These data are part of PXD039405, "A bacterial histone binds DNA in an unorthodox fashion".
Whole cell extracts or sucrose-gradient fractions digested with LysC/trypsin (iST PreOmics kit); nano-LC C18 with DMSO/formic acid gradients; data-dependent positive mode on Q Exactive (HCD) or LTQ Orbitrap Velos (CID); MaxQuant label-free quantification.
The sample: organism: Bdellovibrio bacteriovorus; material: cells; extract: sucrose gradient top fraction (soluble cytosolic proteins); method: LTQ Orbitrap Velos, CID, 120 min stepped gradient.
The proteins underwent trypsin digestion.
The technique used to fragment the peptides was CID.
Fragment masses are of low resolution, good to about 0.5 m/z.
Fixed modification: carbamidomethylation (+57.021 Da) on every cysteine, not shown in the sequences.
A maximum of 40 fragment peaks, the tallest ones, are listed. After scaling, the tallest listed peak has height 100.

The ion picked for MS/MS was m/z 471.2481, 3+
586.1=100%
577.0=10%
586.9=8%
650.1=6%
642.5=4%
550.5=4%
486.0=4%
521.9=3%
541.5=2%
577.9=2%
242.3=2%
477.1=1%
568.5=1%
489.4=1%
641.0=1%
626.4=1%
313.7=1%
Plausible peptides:
1. LKAETNEHDRAK	0.99
Modified residues: none | Molecular formula: C58H98N20O21 | Precursor mass error: +0.7 ppm | Explained intensity: 83% | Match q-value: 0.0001 | From protein: Uncharacterized protein (Bd2697, Q6MJS2) | Position in protein: 105-116 | Species: Bdellovibrio bacteriovorus | Observed mass: 1410.722 Da | Residues whose order the peaks leave open: T5-K12
Ions assigned: 486.0 y8 2+, 541.5 y9-H2O 2+, 550.5 y9 2+, 577.0 y10-H2O 2+, 586.1 y10 2+, 650.1 y11 2+